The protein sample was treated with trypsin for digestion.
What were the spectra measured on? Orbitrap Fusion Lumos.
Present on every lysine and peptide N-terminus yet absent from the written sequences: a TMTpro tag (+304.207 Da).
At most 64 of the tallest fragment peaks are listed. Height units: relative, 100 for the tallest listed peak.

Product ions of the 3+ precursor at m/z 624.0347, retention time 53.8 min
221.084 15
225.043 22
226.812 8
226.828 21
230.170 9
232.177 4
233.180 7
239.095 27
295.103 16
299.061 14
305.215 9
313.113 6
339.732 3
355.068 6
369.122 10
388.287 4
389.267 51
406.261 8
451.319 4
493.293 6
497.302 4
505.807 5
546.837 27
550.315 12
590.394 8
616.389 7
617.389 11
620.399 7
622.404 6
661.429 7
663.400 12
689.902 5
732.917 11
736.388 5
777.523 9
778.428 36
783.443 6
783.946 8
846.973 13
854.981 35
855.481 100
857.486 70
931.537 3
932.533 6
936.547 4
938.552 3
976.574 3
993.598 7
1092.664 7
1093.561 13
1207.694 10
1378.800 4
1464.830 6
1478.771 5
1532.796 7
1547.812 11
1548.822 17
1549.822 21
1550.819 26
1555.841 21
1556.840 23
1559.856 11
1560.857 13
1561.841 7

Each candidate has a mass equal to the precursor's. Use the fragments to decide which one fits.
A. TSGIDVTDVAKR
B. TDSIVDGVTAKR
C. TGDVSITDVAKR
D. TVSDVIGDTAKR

Best fit: A
A count of matched b and y ions gives 16 for A, 4 for B, 9 for C and 5 for D.

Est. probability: 99%
Labelled peaks:
* 305.215 = cleaved tag
* 339.732 = y3^2
* 389.267 = y4^2
* 406.261 = b1
* 493.293 = b2
* 497.302 = y6^2
* 546.837 = y7^2
* 550.315 = b3
* 590.394 = y2-NH3
* 661.429 = y3-NH3
* 663.400 = b4
* 732.917 = y11^2
* 777.523 = y4
* 778.428 = b5
* 976.574 = y6-NH3
* 993.598 = y6
* 1092.664 = y7
* 1093.561 = b8
* 1207.694 = y8
* 1464.830 = y11